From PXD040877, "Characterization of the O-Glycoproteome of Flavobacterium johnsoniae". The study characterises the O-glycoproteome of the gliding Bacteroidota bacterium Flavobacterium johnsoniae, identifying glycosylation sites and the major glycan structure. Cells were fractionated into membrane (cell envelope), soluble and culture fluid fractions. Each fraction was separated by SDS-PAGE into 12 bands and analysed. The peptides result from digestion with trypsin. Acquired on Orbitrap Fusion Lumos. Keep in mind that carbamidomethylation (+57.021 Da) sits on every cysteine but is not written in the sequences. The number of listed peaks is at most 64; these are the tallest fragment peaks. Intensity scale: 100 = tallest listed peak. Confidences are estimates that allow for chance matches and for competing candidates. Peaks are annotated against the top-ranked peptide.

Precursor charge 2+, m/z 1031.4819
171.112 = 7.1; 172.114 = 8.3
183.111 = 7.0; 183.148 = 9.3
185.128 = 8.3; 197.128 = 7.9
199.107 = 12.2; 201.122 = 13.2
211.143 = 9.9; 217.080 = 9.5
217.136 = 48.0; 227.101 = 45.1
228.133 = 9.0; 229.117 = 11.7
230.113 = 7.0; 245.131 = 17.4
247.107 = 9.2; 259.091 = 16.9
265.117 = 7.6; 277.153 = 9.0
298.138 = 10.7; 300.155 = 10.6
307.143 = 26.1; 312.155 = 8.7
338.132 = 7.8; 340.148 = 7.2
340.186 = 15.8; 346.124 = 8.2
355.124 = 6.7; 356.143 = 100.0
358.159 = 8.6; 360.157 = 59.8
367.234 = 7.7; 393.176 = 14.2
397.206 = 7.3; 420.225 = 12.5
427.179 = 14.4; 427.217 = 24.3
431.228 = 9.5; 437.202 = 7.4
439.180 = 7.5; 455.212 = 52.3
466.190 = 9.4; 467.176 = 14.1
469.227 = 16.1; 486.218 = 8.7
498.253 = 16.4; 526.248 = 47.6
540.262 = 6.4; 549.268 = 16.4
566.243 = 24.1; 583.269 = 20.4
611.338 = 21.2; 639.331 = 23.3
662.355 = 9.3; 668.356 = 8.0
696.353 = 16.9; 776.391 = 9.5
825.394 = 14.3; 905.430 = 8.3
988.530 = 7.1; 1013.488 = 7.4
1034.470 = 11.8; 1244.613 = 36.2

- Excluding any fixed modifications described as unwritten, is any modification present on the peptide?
  The answer is no.

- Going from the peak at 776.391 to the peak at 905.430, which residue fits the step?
  A residue mass of 129.043, that of glutamate (E), matches the observed gap of 129.039.

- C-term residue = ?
  That is lysine (K).

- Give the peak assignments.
  y2: 307.143
y3: 420.225
y4: 549.268
y5: 662.355
y6: 776.391
y7: 905.430
y8: 1034.470
y10: 1244.613
b2: 245.131
b3: 360.157
a2: 217.136
internal-EEP-H2O: 338.132
internal-EPI: 340.186
internal-SEE: 346.124
internal-EEP: 356.143
internal-EEPI: 469.227
internal-IEEN: 486.218
internal-PIEEN: 583.269
internal-PIEENI: 696.353

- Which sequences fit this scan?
  1. MIDLSEEPIEENIEICK 0.99